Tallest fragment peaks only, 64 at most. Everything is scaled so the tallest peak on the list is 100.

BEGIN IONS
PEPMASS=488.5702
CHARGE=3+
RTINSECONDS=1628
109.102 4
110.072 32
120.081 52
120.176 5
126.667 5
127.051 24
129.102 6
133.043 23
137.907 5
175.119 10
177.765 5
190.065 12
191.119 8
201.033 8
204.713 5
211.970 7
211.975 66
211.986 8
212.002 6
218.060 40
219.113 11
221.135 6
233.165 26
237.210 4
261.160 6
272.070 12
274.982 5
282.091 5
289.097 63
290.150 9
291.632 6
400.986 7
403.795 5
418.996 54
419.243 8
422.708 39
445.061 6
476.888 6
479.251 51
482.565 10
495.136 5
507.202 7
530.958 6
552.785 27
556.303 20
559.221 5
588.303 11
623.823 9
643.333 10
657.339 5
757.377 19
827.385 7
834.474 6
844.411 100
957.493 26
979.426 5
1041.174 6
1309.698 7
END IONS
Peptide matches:
1) C[+57.0215]GAAFISNSHLMR, 99%
Modifications: carbamidomethylation on C1
Backbone bonds with an ion: 10 of 12
Protein: Zinc finger protein 35 (ZNF35, P13682)
Species: Homo sapiens
Neutral mass: 1462.689 Da
Order not fixed by the main ion series: C1-G2, L11-M12
Interpreted peaks: 110.072 imm H; 120.081 imm F; 133.043 a_1; 175.119 y_1; 190.065 a_2; 191.119 internal AF-CO; 218.060 b_2; 219.113 internal AF; 233.165 internal FI-CO; 261.160 internal FI; 289.097 b_3; 290.150 internal AAF; 419.243 y_3; 422.708 y_7 2+; 479.251 y_8 2+; 482.565 precursor-H2O 3+; 507.202 b_5; 552.785 y_9 2+; 556.303 y_4; 588.303 y_10 2+; 623.823 y_11 2+; 643.333 y_5; 757.377 y_6; 827.385 y_7-NH3; 844.411 y_7; 957.493 y_8

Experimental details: Organism of origin: Homo sapiens. Recorded for this sample: strain: U2OS; material: cells; method: Q Exactive HF; fraction: F6. Protein digestion was performed with trypsin. The fragmentation method was HCD.